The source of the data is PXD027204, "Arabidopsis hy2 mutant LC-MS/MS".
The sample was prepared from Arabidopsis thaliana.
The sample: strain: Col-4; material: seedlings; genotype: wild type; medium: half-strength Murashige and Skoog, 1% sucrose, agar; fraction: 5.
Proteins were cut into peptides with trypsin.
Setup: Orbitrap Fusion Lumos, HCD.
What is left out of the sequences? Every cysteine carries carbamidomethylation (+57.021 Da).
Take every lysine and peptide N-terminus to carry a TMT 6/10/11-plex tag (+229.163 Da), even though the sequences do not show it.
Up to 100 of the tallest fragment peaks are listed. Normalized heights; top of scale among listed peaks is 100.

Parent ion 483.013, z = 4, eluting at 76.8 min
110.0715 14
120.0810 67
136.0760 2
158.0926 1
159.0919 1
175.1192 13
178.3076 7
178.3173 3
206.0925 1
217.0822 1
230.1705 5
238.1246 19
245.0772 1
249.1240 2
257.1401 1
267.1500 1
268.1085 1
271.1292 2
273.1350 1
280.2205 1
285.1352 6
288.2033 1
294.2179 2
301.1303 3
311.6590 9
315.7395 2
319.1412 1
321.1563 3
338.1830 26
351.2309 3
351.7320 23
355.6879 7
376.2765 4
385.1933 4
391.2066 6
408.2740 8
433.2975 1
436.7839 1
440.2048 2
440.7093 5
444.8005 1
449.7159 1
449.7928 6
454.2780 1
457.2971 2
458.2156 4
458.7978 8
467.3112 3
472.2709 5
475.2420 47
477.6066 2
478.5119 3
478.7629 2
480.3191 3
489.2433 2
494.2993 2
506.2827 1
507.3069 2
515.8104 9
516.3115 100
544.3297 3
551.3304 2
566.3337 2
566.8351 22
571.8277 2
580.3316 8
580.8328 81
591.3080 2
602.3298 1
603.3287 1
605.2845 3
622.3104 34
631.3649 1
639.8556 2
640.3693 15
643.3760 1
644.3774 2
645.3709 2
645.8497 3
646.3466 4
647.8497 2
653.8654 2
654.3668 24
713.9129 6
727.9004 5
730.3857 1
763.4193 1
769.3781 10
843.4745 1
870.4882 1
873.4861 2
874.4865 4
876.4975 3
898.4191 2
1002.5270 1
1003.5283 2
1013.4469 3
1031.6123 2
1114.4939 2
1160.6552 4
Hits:
1) KDITDEFFHYR (99%)
Mods: only the fixed ones; Calculated monoisotopic mass: 1928.0198 Da; Bond coverage: 10 of 10
Peak assignments: b(5)^2+ at 516.3115, b(6)^2+ at 580.8328, imm. F at 120.0810, y(3) at 475.2420, y(4) at 622.3104, y(2) at 338.1830, b(7)^2+ at 654.3668, b(2)^2+ at 351.7320, y(3)^2+ at 238.1246, imm. H at 110.0715, y(1) at 175.1192, y(5) at 769.3781, y(4)^2+ at 311.6590, b(3)^2+ at 408.2740, b(4)^2+ at 458.7978, b(4)-H2O^2+ at 449.7928, internal FH at 285.1352, y(6)-H2O^2+ at 440.7093, b(8)^2+ at 727.9004, tag ion at 230.1705, y(3)-NH3 at 458.2156, y(5)^2+ at 385.1933, b(7)-NH3^2+ M+1 at 646.3466, b(6) at 1160.6552, internal HY at 301.1303, b(7)-NH3^2+ at 645.8497, prec-H2O^4+ at 478.5119, y(2)-NH3 at 321.1563, y(4)-NH3 at 605.2845, y(7) at 1013.4469, y(8) at 1114.4939, b(6)-H2O^2+ at 571.8277, prec-H2O^4+ M+1 at 478.7629, b(5) at 1031.6123, y(6) at 898.4191, imm. Y at 136.0760, b(5)-H2O^2+ at 507.3069, b(1)^2+ at 294.2179, y(1)-NH3 at 158.0926, y(6)^2+ at 449.7159, internal FH-CO at 257.1401, internal TD at 217.0822, internal HY-CO at 273.1350, internal DE at 245.0772
Likely also present: LNWAQLGAGER/3 at m/z 481.94, with b(2) at 457.2971, y(5) at 489.2433, y(6) at 602.3298, b(3) at 643.3760, y(7) at 730.3857